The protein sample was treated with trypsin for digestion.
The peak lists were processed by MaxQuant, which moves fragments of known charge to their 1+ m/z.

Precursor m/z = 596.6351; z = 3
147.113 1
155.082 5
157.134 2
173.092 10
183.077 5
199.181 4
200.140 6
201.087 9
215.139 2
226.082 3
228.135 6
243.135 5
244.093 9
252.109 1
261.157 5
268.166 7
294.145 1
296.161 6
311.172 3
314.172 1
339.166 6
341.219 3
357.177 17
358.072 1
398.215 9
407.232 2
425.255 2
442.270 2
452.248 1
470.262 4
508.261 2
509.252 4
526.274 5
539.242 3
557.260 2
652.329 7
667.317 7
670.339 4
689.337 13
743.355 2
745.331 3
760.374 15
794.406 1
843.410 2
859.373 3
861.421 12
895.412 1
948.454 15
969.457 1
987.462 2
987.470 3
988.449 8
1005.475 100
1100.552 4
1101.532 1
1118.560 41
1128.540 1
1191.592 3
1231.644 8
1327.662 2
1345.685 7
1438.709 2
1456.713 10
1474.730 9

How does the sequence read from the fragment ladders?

The neutral mass of the precursor (m/z 596.6351, 3+) is 1786.883 Da.

y series, C-terminal end first, starting from the mass of water plus a proton (19.018):
y1 147.113: +128.095 = K
y2 261.157: +114.044 = N
y3 398.215: +137.058 = H
y4 526.274: +128.059 = Q
y5 689.337: +163.063 = Y
y6 760.374: +71.037 = A
y7 861.421: +101.047 = T
y8 948.454: +87.033 = S
y9 1005.475: +57.021 = G
y10 1118.560: +113.085 = L/I
y11 1231.644: +113.084 = L/I
y12 1345.685: +114.041 = N
y13 1474.730: +129.045 = E
From the end of the y ladder to the whole peptide (MH+): 313.16 = a gap that this step does not resolve

For the b series, read from the N-terminus and start from a proton (1.007):
b2 201.087: +200.080 = possibly A + E
b3 314.172: +113.085 = L/I
b5 557.260: +243.088 = possibly D + Q, or E + N, or G + W
b6 670.339: +113.079 = L/I

Partial sequence: (200.080 Da)LENLLGSTAYQHNK. L = Leu or Ile.

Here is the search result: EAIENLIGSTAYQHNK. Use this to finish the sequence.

- EA: calculated 200.080, observed 200.080
Peptide mass: 1786.885 Da (calculated).

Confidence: firm
Assignments: 147.113 -> y1, 173.092 -> a2, 183.077 -> b2-H2O, 200.140 -> internal NL-CO, 201.087 -> b2, 215.139 -> internal IE-CO, 226.082 -> internal EN-H2O, 228.135 -> internal NL, 243.135 -> internal IE, 244.093 -> internal EN, 252.109 -> internal HN, 261.157 -> y2, 296.161 -> b3-H2O, 314.172 -> b3, 339.166 -> internal IEN-H2O, 341.219 -> internal NLI, 357.177 -> internal IEN, 398.215 -> y3, 470.262 -> internal IENL, 508.261 -> y4-H2O, 509.252 -> y4-NH3, 526.274 -> y4, 539.242 -> b5-H2O, 557.260 -> b5, 652.329 -> b6-H2O, 670.339 -> b6, 689.337 -> y5, 760.374 -> y6, 794.406 -> y14^2, 843.410 -> y7-H2O, 861.421 -> y7, 948.454 -> y8, 987.462 -> y9-H2O, 988.449 -> y9-NH3, 1005.475 -> y9, 1100.552 -> y10-H2O, 1101.532 -> y10-NH3, 1118.560 -> y10, 1231.644 -> y11, 1345.685 -> y12, 1456.713 -> y13-H2O, 1474.730 -> y13